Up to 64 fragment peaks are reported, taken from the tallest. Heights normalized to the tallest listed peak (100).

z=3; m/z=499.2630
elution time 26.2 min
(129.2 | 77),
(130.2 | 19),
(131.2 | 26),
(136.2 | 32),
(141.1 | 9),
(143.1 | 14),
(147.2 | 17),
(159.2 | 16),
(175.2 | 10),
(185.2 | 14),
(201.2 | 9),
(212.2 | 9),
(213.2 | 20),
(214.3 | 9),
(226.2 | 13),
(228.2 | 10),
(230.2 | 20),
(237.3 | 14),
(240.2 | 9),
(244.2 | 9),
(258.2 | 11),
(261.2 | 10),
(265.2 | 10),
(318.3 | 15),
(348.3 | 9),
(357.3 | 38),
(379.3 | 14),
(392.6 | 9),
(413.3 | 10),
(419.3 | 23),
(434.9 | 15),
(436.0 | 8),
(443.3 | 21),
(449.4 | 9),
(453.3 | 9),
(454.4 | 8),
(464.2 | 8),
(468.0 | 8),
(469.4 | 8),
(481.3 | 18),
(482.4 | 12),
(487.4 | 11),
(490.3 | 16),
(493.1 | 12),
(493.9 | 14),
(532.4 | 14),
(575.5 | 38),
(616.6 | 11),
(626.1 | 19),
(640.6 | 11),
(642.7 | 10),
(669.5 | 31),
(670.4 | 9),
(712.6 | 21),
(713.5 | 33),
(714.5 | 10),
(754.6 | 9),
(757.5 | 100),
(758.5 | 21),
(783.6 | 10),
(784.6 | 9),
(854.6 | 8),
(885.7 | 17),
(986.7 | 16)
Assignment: ASSTYTKPQLTGGGK, 0.99
Mods: none; Formula: C64H106N18O23; Calculated mass: 1494.7678 Da; Error: -0.4 ppm; Intensity explained: 51%; Bond coverage: 11 of 14; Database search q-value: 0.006; Termini: one end was not made by the enzyme
Peak labels: {"757.5": "y8", "129.2": "y1-H2O", "575.5": "y11²⁺", "136.2": "Y immonium", "669.5": "y13²⁺", "131.2": "a2 or y3²⁺", "419.3": "y5", "758.5": "y8+i", "443.3": "y9²⁺", "626.1": "y12²⁺", "147.2": "y1", "885.7": "y9", "159.2": "b2", "986.7": "y10", "318.3": "y4", "532.4": "y6", "379.3": "y8²⁺", "493.9": "y10²⁺", "228.2": "b3-H2O", "261.2": "y3", "244.2": "y3-NH3", "141.1": "b2-H2O"}

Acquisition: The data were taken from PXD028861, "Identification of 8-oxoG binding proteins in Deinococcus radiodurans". The sample derives from Deinococcus radiodurans R1 = ATCC 13939 = DSM 20539. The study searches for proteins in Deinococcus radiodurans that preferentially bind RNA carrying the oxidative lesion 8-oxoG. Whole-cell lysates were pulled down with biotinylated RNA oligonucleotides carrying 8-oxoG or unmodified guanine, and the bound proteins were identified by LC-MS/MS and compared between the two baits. Conditions of this sample: strain: R1 (ATCC 13939); material: whole-cell lysate; genotype: wild type; treatment: 8-oxoG-modified RNA bait; medium: TGY; time: harvested at OD600 0.8; extract: RNA affinity pull-down eluate. Enzyme used for proteolysis: trypsin. Peptides were fragmented with HCD. Fragment masses are of low resolution, good to about 0.5 m/z.